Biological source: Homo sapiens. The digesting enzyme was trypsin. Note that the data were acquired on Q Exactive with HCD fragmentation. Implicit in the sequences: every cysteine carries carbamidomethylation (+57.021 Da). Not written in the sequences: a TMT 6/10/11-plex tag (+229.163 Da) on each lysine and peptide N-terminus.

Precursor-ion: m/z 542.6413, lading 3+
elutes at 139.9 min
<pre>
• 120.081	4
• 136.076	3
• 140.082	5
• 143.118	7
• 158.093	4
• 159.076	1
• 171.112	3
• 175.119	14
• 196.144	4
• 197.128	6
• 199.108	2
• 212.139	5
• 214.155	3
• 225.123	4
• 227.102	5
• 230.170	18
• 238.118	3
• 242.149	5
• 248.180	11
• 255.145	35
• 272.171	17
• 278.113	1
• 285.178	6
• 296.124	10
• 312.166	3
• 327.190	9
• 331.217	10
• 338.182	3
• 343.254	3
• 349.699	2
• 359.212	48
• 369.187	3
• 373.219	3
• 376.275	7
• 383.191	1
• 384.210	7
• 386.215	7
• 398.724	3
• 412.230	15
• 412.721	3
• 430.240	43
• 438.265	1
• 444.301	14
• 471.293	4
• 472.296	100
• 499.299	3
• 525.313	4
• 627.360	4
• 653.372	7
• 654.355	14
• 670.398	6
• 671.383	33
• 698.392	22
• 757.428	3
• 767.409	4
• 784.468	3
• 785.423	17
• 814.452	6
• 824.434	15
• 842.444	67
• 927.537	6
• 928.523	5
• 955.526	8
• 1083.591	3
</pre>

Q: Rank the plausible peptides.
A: ELPESGIQLGTPR
Confidence in the match: almost certain

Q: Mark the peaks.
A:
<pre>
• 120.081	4 none
• 136.076	3 none
• 140.082	5 none
• 143.118	7 internal GI-CO
• 158.093	4 y1-NH3
• 159.076	1 internal GT
• 171.112	3 internal GI
• 175.119	14 y1
• 196.144	4 none
• 197.128	6 none
• 199.108	2 internal TP
• 212.139	5 none
• 214.155	3 internal IQ-CO
• 225.123	4 none
• 227.102	5 internal PE
• 230.170	18 cleaved tag
• 238.118	3 none
• 242.149	5 internal IQ
• 248.180	11 none
• 255.145	35 y2-NH3
• 272.171	17 y2
• 278.113	1 none
• 285.178	6 none
• 296.124	10 none
• 312.166	3 none
• 327.190	9 y6-H2O++
• 331.217	10 a1
• 338.182	3 none
• 343.254	3 none
• 349.699	2 none
• 359.212	48 b1
• 369.187	3 none
• 373.219	3 y3
• 376.275	7 none
• 383.191	1 none
• 384.210	7 none
• 386.215	7 none
• 398.724	3 none
• 412.230	15 y4-H2O
• 412.721	3 none
• 430.240	43 y4
• 438.265	1 none
• 444.301	14 a2
• 471.293	4 none
• 472.296	100 b2
• 499.299	3 none
• 525.313	4 y5-H2O
• 627.360	4 none
• 653.372	7 y6-H2O
• 654.355	14 y6-NH3
• 670.398	6 a4
• 671.383	33 y6
• 698.392	22 b4
• 757.428	3 a5
• 767.409	4 b5-H2O
• 784.468	3 y7
• 785.423	17 b5
• 814.452	6 a6
• 824.434	15 b6-H2O
• 842.444	67 b6
• 927.537	6 a7
• 928.523	5 y9
• 955.526	8 b7
• 1083.591	3 b8
</pre>